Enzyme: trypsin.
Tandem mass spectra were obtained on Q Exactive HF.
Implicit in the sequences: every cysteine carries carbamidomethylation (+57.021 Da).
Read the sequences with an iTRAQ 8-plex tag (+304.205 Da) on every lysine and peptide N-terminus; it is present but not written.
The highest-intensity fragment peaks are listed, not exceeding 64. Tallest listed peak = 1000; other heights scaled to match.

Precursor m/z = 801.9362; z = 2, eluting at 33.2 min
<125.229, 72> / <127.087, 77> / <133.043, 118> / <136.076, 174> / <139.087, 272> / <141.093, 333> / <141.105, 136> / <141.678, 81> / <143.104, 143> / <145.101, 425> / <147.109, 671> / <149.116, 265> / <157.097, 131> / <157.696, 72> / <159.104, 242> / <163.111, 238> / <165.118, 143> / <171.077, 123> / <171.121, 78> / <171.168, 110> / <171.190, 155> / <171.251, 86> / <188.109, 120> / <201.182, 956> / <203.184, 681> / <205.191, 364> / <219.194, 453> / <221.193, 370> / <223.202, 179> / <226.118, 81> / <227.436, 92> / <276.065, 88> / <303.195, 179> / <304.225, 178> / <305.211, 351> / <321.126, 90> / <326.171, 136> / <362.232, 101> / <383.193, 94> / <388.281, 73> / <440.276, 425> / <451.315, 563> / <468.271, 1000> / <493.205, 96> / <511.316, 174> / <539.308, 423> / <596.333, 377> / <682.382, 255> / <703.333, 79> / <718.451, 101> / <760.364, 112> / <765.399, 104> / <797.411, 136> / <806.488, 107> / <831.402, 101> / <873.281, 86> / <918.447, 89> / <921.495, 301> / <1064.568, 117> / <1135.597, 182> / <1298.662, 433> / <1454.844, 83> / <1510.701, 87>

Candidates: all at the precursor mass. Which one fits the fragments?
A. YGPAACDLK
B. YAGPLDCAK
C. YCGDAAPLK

YAGPLDCAK, labeled B. Matched b and y fragment ions: 3 for A, 9 for B and 3 for C.

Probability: 98%
Marked peaks: 451.315 -> y1 +K, 682.382 -> y3 +CA, 797.411 -> y4 +D, 1064.568 -> y7 +GPL, 1135.597 -> y8 +A, 468.271 -> b1 +Y, 539.308 -> b2 +A, 596.333 -> b3 +G, 921.495 -> b6 +PLD, 440.276 -> a1, 511.316 -> a2, 226.118 -> internal AGP, 326.171 -> internal PLD, 383.193 -> internal GPLD, 133.043 -> imm(C(cam)), 136.076 -> imm(Y), 305.211 -> cleaved tag